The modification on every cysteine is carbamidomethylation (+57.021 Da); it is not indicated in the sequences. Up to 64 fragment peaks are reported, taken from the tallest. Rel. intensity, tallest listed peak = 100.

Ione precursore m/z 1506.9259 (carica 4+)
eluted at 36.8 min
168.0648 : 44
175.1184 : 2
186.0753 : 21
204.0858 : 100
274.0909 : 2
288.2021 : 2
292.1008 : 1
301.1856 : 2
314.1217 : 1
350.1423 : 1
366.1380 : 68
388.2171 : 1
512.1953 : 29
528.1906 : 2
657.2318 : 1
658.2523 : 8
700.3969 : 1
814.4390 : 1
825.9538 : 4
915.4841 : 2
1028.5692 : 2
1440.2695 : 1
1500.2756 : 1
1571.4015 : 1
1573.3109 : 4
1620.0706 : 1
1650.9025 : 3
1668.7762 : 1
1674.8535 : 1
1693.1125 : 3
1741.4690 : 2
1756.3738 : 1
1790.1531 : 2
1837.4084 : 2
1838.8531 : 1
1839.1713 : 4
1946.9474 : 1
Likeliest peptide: RSNYTPITNVPPEVTVLTNSPVELR plus an N-glycan near 3227 Da; its composition is open, taking the precursor as the M+1 isotope peak
Certainty: 0.90
Not ruled out: none in contention
Neutral mass: 6023.674 Da
Fragment annotation:
- oxonium HexNAc, 204.0858
- oxonium HexHexNAc, 366.1380
- oxonium HexNAc-2H2O, 168.0648
- oxonium HexHexNAcFuc, 512.1953
- oxonium HexNAc-H2O, 186.0753
- Y1+Fuc++, 1573.3109
- y15++, 825.9538
- y15, 1650.9025
- oxonium Hex2HexNAc, 528.1906
- oxonium NeuAc-H2O, 274.0909
- y8, 915.4841
- y1, 175.1184
- y2, 288.2021
- y9, 1028.5692
- oxonium HexHexNAcNeuAc, 657.2318
- Y1++, 1500.2756
- Y2+Fuc++, 1674.8535
- oxonium NeuAc, 292.1008
- y7, 814.4390
- y6, 700.3969

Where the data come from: The peptides come from proteins digested with trypsin. Peptides were fragmented with HCD.